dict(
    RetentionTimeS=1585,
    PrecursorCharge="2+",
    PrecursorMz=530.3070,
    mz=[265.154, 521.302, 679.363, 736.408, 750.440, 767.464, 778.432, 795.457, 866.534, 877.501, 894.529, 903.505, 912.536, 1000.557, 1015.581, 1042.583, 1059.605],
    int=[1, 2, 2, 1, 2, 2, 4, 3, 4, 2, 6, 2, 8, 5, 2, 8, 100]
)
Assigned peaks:
| m/z | ion |
|---|---|
| 265.15 | y_2 |
| 903.51 | y_8 |
| 795.46 | b_7 |
| 894.53 | b_8 |
| 679.36 | b_6-NH3 |
| 778.43 | b_7-NH3 |
| 877.50 | b_8-NH3 |
| 767.46 | a_7 |
| 866.53 | a_8 |
| 521.30 | prec-H2O(2+) |
| 1059.61 | prec |
Candidate sequences:
1) RPRTQGVVF, probability 0.90
Theoretical neutral mass: 1058.5985 Da | Error: +0.9 ppm | Bond coverage: 3 of 8 | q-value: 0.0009 | Taxon: Homo sapiens

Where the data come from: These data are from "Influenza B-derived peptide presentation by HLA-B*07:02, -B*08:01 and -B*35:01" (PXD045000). The sample is from Homo sapiens. The sample: strain: C1R.B*07:02; material: B-lymphoblastoid cells; genotype: transfected with HLA-B*07:02; treatment: uninfected; extract: HLA class I peptides immunopurified with W6/32 antibody; fraction: pool 6. There was no protease digestion in this experiment. The spectra were recorded on Q Exactive.